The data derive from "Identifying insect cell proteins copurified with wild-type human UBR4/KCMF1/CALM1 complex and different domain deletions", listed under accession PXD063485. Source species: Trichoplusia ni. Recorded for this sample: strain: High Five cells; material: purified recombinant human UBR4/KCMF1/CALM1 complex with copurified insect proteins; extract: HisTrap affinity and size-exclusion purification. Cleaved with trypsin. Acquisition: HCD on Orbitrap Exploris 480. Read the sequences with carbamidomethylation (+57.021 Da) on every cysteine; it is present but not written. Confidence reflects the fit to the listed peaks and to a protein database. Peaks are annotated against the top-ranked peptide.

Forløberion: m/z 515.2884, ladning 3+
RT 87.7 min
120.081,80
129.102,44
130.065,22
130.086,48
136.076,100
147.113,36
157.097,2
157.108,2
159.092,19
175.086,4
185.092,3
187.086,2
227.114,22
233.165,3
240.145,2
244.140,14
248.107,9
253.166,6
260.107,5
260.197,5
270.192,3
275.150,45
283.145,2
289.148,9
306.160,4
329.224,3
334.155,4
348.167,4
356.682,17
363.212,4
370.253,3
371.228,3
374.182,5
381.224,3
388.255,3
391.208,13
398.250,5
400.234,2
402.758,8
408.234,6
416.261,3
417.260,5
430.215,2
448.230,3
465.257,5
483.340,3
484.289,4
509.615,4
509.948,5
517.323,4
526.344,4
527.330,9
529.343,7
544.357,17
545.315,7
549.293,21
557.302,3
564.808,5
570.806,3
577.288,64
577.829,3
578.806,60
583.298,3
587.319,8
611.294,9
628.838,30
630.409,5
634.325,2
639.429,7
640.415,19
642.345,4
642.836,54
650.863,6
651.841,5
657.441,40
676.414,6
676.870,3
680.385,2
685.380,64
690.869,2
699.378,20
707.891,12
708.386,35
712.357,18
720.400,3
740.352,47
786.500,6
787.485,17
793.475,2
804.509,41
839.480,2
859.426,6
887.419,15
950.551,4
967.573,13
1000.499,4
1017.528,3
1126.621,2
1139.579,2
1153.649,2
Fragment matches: 120.081 imm F; 129.102 y1-H2O; 130.086 y1-NH3; 136.076 imm Y; 147.113 y1; 159.092 imm W; 227.114 b2-NH3; 244.140 b2; 260.197 y2; 270.192 int(LR); 289.148 b4 2+; 306.160 int(FW-CO); 329.224 y5 2+; 334.155 int(FW); 363.212 a3; 371.228 y3-NH3; 374.182 b3-NH3; 388.255 y3; 391.208 b3; 398.250 int(LRQ); 402.758 y6 2+; 417.260 int(FLR); 484.289 y7 2+; 509.615 precursor-NH3 3+; 509.948 precursor-NH3 3+ isotope; 526.344 y4-H2O; 527.330 y4-NH3; 544.357 y4; 545.315 int(FLRQ); 549.293 a4; 577.288 b4; 578.806 b8 2+; 634.325 b9-NH3 2+; 640.415 y5-NH3; 642.345 y9-NH3 2+; 642.836 b9 2+; 650.863 y9 2+; 657.441 y5; 690.869 b10-NH3 2+; 699.378 b10 2+; 712.357 a5; 720.400 y10-NH3 2+; 740.352 b5; 787.485 y6-NH3; 804.509 y6; 859.426 a6; 887.419 b6; 950.551 y7-NH3; 967.573 y7; 1000.499 b7; 1139.579 b8-NH3; 1153.649 y8
Interpretation: SRFWYFLRQLK
Conf.: 99%
Chemical formula: C76H110N20O15
Monoisotopic mass: 1542.8460 Da
Precursor mass error: -1.7 ppm
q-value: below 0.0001
Protein: 60S ribosomal protein L18a (LOC113498267, A0A7E5W0B5)
Neutral mass: 1542.843 Da
Order taken from the database: S1-R2